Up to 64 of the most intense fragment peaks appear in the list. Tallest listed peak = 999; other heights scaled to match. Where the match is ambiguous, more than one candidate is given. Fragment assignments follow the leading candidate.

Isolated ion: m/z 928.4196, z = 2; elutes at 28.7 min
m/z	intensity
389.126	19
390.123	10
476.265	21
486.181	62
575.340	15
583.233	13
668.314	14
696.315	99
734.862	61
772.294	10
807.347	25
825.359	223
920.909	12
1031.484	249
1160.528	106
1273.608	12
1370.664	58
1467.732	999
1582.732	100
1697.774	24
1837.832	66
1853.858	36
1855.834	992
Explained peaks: 389.126: b4+, 476.265: y4+, 486.181: b5+, 575.340: y5+, 583.233: b6+, 696.315: b7+, 807.347: b8-H2O+, 825.359: b8+, 1031.484: y9+, 1160.528: y10+, 1273.608: y11+, 1370.664: y12+, 1467.732: y13+, 1582.732: y14+, 1697.774: y15+, 1855.834: p+
Candidate: SADDPPIEPEDDVTDLK
Conf.: 0.99
Formula: C78H122N18O34; Monoisotopic mass: 1854.8371 Da; From protein: PCI domain-containing protein (PDIGIT_LOCUS8733, A0A9W4UFS5); Neutral mass: 1854.825 Da

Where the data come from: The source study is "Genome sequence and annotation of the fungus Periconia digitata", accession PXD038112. Sample origin: Periconia digitata. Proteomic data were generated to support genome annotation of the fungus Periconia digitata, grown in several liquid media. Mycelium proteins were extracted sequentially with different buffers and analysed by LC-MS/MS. Conditions of this sample: strain: Y3 (CNCM I-4278); material: mycelium. The digestion used trypsin. Run on timsTOF Pro.